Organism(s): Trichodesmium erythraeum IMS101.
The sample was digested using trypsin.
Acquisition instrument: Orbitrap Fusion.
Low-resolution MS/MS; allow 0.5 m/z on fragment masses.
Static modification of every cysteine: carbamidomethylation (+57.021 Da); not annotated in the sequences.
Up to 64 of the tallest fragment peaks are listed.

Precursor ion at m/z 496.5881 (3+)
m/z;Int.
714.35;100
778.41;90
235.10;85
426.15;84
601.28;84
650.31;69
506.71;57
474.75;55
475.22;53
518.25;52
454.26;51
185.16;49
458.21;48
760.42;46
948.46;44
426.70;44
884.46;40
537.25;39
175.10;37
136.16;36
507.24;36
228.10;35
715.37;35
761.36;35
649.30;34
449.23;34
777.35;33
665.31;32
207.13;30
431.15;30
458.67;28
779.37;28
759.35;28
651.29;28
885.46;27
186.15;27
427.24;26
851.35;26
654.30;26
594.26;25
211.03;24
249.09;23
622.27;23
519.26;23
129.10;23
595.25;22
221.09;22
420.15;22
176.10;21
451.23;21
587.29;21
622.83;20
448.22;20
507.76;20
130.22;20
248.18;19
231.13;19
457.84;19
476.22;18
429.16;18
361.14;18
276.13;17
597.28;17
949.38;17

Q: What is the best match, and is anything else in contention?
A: {"VQFTPHLM[+15.9949]PM[+15.9949]VR": "confident, 99%"}

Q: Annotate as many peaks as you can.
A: 778.41 (y6+), 506.71 (y8++), 518.25 (y4+), 458.21 (y7++), 175.10 (y1+), 228.10 (b2+), 665.31 (y5+), 779.37 (y6+ 13C), 211.03 (b2-NH3+ or y3++), 519.26 (y4+ 13C), 448.22 (a4+)